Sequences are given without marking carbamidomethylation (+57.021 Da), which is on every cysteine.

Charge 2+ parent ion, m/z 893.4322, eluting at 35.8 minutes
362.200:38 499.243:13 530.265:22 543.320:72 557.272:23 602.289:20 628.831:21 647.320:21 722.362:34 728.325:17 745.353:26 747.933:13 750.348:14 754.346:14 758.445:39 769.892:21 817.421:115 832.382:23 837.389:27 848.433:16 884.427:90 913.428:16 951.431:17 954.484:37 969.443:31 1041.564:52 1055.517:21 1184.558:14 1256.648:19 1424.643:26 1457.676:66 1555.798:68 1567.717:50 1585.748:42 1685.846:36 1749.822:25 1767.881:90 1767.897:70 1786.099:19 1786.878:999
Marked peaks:
- y3, 362.20
- internal PNLMT, 557.27
- b5, 602.29
- b11²⁺, 647.32
- b13-H2O²⁺, 754.35
- y7, 817.42
- b7, 832.38
- precursor-H2O²⁺, 884.43
- b8-H2O, 951.43
- y8, 954.48
- b8, 969.44
- y9, 1055.52
- y10, 1184.56
- b12, 1424.64
- y12, 1457.68
- y13-H2O, 1567.72
- y13, 1585.75
Suggested sequence: LSQCLETHPNLMTNK (99%)
Modifications: only the fixed ones; Theoretical neutral mass: 1784.8549 Da; Precursor error: -2.9 ppm; Backbone bonds with an ion: 8 of 14; Neutral mass: 1784.850 Da

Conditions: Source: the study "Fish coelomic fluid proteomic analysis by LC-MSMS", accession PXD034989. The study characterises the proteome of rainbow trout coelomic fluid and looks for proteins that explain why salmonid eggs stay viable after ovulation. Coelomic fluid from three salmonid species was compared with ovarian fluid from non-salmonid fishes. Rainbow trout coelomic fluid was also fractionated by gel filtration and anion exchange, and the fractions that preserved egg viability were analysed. Proteins were cut into peptides with trypsin. The instrument used was timsTOF Pro.